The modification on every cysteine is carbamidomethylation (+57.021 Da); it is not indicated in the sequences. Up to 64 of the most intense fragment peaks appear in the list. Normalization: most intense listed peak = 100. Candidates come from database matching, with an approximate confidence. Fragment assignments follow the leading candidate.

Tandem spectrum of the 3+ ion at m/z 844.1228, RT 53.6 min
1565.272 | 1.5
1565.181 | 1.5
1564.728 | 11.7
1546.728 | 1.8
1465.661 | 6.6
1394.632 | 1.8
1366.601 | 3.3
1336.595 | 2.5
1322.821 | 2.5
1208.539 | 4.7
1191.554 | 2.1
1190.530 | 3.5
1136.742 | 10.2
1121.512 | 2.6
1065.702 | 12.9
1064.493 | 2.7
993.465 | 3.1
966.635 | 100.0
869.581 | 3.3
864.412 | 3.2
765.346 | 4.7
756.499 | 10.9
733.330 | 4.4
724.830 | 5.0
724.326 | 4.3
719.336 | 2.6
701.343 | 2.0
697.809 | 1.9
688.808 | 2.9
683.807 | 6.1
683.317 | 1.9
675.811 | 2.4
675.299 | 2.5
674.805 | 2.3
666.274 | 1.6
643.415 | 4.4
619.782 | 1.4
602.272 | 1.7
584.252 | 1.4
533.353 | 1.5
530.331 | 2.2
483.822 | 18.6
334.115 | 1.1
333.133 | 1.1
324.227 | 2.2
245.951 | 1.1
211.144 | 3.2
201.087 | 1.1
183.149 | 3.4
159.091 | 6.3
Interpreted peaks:
530.331  y4
643.415  y5 +L
756.499  y6 +I
869.581  y7 +I
966.635  y8 +P
483.822  y8 2+
1065.702  y9 +V
533.353  y9 2+
1136.742  y10 +A
1322.821  y11 +W
666.274  b6
765.346  b7 +V
864.412  b8 +V
1064.493  b10 +EA
1121.512  b11 +G
1208.539  b12 +S
1394.632  b13 +W
697.809  b13 2+
1465.661  b14 +A
733.330  b14 2+
1564.728  b15 +V
1190.530  b12-H2O
688.808  b13-H2O 2+
724.326  b14-H2O 2+
1546.728  b15-H2O
183.149  int. PI-CO
201.087  int. EA
211.144  int. PI
324.227  int. PII
159.091  immonium W
724.830  b14-H2O 2+ M+1
ID: YKGSDDVVEAGSWAVPIILELIR
P(correct): 0.99
Modified residues: none
Calculated monoisotopic mass: 2529.3479 Da
Backbone bonds with an ion: 13 of 22
Organism: Ferrimicrobium acidiphilum
Neutral mass: 2529.347 Da
Order not shown by the fragments: Y1-D6, E9-A10, E20-R23

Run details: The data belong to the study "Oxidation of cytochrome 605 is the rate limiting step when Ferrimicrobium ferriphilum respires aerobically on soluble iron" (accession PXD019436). Sample from Ferrimicrobium acidiphilum DSM 19497. The sample: strain: DSM 19497; material: cells. Protease: trypsin. Instrument: Orbitrap Fusion, HCD.